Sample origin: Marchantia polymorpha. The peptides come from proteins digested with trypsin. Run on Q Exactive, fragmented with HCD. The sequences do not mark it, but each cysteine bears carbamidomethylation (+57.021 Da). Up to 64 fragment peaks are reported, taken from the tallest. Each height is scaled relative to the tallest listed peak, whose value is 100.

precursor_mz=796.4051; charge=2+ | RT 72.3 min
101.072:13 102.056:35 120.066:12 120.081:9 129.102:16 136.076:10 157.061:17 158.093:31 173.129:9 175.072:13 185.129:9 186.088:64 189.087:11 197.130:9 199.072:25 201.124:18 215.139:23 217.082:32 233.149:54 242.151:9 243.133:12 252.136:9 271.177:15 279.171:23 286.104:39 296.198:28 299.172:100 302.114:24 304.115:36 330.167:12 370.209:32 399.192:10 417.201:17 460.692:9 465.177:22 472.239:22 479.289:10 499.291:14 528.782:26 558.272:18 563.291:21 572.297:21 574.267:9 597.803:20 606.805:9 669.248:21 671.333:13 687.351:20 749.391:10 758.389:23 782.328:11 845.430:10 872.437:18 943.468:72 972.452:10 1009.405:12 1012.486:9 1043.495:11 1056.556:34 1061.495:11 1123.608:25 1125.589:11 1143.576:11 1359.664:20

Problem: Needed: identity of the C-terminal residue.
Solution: Threonine (T)

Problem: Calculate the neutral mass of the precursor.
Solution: The neutral mass is 1590.796 Da, from (m/z − 1.00728) × 2.

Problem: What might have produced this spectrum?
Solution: {"NALAGMKDAALSSEIT": 0.99}

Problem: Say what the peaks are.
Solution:
ion	m/z
y1-H2O	102.056
y1	120.066
internal SS-H2O	157.061
a2	158.093
internal LS-CO	173.129
internal SS	175.072
internal AL	185.129
b2	186.088
internal SE-CO	189.087
internal SE-H2O	199.072
internal LS	201.124
y2-H2O	215.139
internal SE	217.082
y2	233.149
internal LAG	242.151
internal EI	243.133
a3	271.177
internal SSE-H2O	286.104
b3	299.172
internal SSE	304.115
internal SEI	330.167
b4	370.209
internal LSSE	417.201
b10^2	472.239
b11^2	528.782
b6	558.272
b12-H2O^2	563.291
b12^2	572.297
b13-H2O^2	606.805
b14-H2O^2	671.333
b9	872.437
b10	943.468
b11	1056.556
b12-H2O	1125.589
b12	1143.576
b14	1359.664